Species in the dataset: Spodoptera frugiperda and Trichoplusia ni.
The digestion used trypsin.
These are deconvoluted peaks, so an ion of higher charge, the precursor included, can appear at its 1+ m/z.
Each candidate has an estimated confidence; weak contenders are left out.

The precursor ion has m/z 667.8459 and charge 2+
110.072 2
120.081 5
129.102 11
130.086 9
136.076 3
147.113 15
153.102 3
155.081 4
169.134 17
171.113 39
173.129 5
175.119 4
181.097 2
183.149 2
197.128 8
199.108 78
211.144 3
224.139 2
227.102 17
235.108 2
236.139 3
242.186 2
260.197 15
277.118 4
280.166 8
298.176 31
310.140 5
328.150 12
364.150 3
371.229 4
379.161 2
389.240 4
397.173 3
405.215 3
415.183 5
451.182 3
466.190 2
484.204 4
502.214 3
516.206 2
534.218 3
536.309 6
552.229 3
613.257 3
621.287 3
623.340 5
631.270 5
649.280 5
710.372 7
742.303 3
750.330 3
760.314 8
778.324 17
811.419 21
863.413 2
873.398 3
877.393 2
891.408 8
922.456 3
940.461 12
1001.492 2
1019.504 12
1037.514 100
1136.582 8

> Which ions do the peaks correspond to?
imm(F) at 120.081; y1-18 at 129.102; y1-17 at 130.086; y1 at 147.113; int PV-28 at 169.134; a2 at 171.113; b2-18 at 181.097; int PV at 197.128; b2 at 199.108; int PE at 227.102; int SF at 235.108; y2-18 at 242.186; y2 at 260.197; int FE at 277.118; b3-18 at 280.166; b3 at 298.176; int PET-18 at 310.140; int PET at 328.150; int SFE at 364.150; y3-18 at 371.229; y3 at 389.240; int PETS at 415.183; int SSFE at 451.182; int PETSS at 502.214; y4 at 536.309; y5 at 623.340; int PETSSF at 649.280; y6 at 710.372; y7 at 811.419; y8-18 at 922.456; y8 at 940.461; y9-18 at 1019.504; y9 at 1037.514; y10 at 1136.582

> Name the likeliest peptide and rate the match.
1) TPVPETSSFEIK - 0.99

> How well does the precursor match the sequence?
Expected m/z 667.8456; deviation +0.5 ppm.

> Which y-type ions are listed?
y1, y2, y3, y4, y5, y6, y7, y8, y9 and y10.